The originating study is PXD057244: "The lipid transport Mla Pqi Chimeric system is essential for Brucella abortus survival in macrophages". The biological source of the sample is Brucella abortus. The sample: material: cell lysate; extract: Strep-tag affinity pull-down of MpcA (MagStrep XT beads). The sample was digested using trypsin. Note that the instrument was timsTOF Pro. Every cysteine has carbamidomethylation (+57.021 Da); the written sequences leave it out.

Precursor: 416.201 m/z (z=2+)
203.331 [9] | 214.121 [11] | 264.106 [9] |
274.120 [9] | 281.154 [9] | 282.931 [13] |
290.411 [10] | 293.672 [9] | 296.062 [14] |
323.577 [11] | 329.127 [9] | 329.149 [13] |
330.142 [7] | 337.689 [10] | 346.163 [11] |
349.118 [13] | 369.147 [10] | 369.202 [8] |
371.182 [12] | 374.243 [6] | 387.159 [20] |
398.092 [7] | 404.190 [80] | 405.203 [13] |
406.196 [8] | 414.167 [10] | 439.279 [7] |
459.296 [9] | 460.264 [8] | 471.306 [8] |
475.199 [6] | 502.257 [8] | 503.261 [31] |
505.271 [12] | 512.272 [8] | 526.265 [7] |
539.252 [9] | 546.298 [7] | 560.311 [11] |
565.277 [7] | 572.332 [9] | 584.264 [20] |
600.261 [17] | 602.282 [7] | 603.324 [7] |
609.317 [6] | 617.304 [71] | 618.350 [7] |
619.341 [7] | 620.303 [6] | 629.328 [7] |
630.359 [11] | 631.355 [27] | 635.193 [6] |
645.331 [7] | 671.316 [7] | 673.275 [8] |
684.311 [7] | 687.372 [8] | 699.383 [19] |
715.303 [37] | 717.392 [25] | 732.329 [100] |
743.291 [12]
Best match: VDNVGGDR, very strong, 99%
PTMs: none
Calculated mass: 830.3882 Da
Share of listed intensity explained: 40%
Cleavages seen: 4 of 7
Protein match: Glycine dehydrogenase (decarboxylating) (gcvP, P62920)
Position in protein: 912-919
Observed mass: 830.387 Da
Order not shown by the fragments: G5-R8
Fragment assignments:
m/z 214.121: internal VGG
m/z 329.149: b3
m/z 330.142: y3-NH3
m/z 387.159: y4-NH3
m/z 404.190: y4
m/z 503.261: y5
m/z 617.304: y6
m/z 715.303: y7-NH3
m/z 732.329: y7